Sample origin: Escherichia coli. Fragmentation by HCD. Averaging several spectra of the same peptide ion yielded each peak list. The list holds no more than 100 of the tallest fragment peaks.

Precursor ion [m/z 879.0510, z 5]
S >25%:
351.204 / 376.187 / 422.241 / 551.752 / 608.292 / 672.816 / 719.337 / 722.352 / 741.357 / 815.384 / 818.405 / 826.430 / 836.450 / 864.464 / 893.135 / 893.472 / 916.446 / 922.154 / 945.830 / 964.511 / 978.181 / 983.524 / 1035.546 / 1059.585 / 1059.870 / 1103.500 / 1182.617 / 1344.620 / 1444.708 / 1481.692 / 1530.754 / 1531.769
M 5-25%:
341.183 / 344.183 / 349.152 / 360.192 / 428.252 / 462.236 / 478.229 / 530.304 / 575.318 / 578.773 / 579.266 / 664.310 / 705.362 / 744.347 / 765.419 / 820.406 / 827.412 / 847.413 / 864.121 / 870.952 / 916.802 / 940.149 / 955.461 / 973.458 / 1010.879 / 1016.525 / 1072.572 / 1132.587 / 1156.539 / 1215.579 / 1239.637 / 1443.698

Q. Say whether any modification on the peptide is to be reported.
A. Nope.

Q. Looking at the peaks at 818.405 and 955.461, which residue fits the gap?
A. The residue matching the gap of 137.056 is histidine (H), residue mass 137.059.

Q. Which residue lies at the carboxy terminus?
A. Residue: arginine (R).

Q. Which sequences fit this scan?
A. NINRDMATGEIEVLASSLTIINRADVLPLDSNHVNTEEAR (confidence 0.99)

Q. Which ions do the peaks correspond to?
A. 945.830 = y26+++ | 922.154 = y25+++ | 672.816 = b12++ | 741.357 = y13++ | 893.472 = y24+++ isotope | 983.524 = y27+++ | 551.752 = b10++ | 1344.620 = b12 | 916.446 = b8 | 864.464 = y23+++ isotope | 1481.692 = y13 | 722.352 = b13++ | 818.405 = y7 | 1444.708 = b13 isotope | 815.384 = b7 | 719.337 = y6 | 893.135 = y24+++ | 608.292 = b11++ | 826.430 = y22+++ | 1016.525 = y28+++ | 1443.698 = b13 | 1215.579 = b11 | 578.773 = y10++ | 864.121 = y23+++ | 478.229 = y8++ | 973.458 = b9 | 955.461 = y8 | 579.266 = y10++ isotope | 744.347 = b6 | 1156.539 = y10 | 664.310 = b12-NH3++

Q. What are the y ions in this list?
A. y6, y7, y8, y10, y13, y22, y23, y24, y25, y26, y27 and y28.

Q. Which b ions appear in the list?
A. b6, b7, b8, b9, b10, b11, b12 and b13.